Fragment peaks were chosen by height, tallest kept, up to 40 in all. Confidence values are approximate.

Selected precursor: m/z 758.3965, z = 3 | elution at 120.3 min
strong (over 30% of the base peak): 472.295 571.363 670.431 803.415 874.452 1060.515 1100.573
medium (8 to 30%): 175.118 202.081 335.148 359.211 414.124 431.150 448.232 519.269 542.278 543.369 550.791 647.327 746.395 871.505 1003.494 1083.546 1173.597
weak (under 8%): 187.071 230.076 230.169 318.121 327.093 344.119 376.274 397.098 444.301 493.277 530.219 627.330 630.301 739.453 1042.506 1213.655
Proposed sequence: [TMT6plex]-ELVVSNNDIGEAGVQALC[Carbamidomethyl]R
Est. probability: 0.99
Runners-up: none close
Mods: a TMT 6/10/11-plex tag on the N-terminus and carbamidomethylation on C18; Calculated monoisotopic mass: 2272.1684 Da; Mass error: -0.3 ppm; Cleavages seen: 16 of 18; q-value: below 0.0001; Organism: Felis catus
Assigned peaks:
mz,ion
1060.515,y10
670.431,b4
571.363,b3
803.415,y7
1100.573,b8
874.452,y8
472.295,b2
647.327,y5
519.269,y4
431.150,int SNND
1003.494,y9
871.505,b6
1173.597,y11
359.211,b1
175.118,y1
335.148,y2
448.232,y3
746.395,y6
1083.546,b8-NH3
202.081,int SN
543.369,a3
230.169,whole tag
739.453,b5-H2O
1213.655,b9
318.121,y2-NH3
630.301,y5-NH3
1042.506,y10-H2O
187.071,int GE
344.119,int NND
230.076,int ND
444.301,a2

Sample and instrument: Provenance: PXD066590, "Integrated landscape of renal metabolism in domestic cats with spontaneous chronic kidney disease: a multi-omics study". Species sampled: Felis catus. Experimental condition: material: kidney cortex. The sample was digested using trypsin. Measurements were performed with Orbitrap Fusion Lumos as the instrument.